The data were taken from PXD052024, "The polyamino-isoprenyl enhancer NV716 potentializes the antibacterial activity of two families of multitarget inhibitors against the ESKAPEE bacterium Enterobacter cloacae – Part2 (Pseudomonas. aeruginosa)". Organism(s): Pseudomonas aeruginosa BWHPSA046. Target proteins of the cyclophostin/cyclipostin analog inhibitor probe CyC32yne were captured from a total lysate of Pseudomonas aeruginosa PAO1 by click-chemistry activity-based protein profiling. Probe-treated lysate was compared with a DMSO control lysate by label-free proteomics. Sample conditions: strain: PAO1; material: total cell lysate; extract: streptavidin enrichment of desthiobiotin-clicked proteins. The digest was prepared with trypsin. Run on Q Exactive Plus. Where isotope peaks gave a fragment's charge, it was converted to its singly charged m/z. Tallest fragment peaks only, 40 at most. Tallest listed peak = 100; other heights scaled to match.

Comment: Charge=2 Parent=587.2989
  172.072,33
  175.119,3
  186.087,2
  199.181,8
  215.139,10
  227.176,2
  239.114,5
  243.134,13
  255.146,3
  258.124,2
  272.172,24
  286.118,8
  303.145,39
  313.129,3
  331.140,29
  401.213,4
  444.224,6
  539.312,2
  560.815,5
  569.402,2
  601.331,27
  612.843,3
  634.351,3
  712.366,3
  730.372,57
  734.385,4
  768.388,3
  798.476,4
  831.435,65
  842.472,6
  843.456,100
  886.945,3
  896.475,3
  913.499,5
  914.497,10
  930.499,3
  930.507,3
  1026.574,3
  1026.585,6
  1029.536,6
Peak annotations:
175.119,y1
272.172,y2
401.213,y3
601.331,y5
730.372,y6
843.456,y7
1029.536,y8
331.140,b2
444.224,b3
255.146,y2-NH3
712.366,y6-H2O
313.129,b2-H2O
303.145,a2
215.139,LE-CO internal
243.134,LE internal
Best candidate: (cam)-SWLESLEPR, good
Modified residues: carbamidomethylation on the N-terminus; Formula: C52H80N14O17; Precursor error: +0.6 ppm; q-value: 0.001; Species: Pseudomonas aeruginosa; Precursor neutral mass: 1172.583 Da; Residues the ladder does not order: S5-L6